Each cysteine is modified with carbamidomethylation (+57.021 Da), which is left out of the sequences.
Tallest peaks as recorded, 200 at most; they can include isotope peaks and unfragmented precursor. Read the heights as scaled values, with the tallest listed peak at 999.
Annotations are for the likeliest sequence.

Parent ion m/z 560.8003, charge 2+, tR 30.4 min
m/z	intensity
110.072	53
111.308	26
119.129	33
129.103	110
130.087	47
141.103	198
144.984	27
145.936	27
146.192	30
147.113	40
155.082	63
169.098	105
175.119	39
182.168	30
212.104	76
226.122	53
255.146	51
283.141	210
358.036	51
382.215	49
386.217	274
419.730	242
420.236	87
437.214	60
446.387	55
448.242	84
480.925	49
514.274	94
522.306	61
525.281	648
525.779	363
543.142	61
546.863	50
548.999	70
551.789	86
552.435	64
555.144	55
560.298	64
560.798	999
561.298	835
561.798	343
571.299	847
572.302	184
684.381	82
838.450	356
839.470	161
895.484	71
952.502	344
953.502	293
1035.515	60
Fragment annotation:
m/z 141.103: a2
m/z 155.082: internal PG
m/z 169.098: b2
m/z 175.119: y1
m/z 212.104: internal PGG
m/z 226.122: b3
m/z 255.146: a4
m/z 283.141: b4
m/z 386.217: y4
m/z 419.730: y10^2
m/z 420.236: y10^2 isotope
m/z 437.214: b6
m/z 448.242: y11^2
m/z 514.274: y6
m/z 525.281: y13^2
m/z 525.779: y13^2 isotope
m/z 551.789: precursor-18^2
m/z 560.798: precursor^2
m/z 561.298: precursor^2 isotope
m/z 561.798: precursor^2 2nd isotope
m/z 571.299: y7
m/z 572.302: y7 isotope
m/z 684.381: y8
m/z 838.450: y10
m/z 895.484: y11
m/z 952.502: y12
m/z 953.502: y12 isotope
Sequence: APGGPGLGGAPGGR (firm, 99%)
Modified residues: none
Chemical formula: C47H77N17O15
Calculated mass: 1119.5785 Da
Mass error: +6.7 ppm
Bonds covered: 9 of 13
Order taken from the database: P5-G6, G9-A10, P11-G13

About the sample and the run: Sample source (organism): Homo sapiens. Ion dissociation was performed by HCD.